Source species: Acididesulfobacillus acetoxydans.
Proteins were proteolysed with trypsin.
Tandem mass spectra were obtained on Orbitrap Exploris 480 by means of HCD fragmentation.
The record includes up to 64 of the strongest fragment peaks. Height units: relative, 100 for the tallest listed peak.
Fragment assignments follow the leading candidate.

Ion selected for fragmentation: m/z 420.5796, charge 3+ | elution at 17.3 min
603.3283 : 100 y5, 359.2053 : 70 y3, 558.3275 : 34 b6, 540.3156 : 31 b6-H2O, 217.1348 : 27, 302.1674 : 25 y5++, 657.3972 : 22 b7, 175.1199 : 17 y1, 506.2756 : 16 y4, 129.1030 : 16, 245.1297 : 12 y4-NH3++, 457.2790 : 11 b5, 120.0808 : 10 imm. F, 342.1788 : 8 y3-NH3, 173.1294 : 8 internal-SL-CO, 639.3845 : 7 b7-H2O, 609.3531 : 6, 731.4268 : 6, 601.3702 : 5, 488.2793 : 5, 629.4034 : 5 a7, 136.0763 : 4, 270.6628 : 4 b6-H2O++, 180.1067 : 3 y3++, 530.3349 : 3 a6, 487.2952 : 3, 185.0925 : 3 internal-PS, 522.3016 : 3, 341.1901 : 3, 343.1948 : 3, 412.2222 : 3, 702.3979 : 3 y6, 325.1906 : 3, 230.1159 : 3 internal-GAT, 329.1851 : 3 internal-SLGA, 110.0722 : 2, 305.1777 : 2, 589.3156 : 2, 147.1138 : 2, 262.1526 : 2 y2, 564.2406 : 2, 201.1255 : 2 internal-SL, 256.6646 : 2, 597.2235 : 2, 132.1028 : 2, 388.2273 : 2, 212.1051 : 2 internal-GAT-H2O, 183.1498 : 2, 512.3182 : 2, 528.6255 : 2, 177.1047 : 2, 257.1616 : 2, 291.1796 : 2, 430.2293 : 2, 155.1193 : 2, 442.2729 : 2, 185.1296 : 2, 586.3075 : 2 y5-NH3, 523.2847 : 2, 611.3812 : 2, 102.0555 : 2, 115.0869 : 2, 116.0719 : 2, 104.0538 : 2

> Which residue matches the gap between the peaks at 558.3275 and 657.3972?
Gap: 99.0697 | Match: valine (V) | Residue mass: 99.0684

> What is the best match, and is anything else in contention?
KSLGATVPFPSR
Certainty: 99%

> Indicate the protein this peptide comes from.
3-hydroxyacyl-CoA dehydrogenase type-2 (DEACI_1945, A0A8S0WY48), residues 208 to 219.

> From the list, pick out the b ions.
b5, b6 and b7.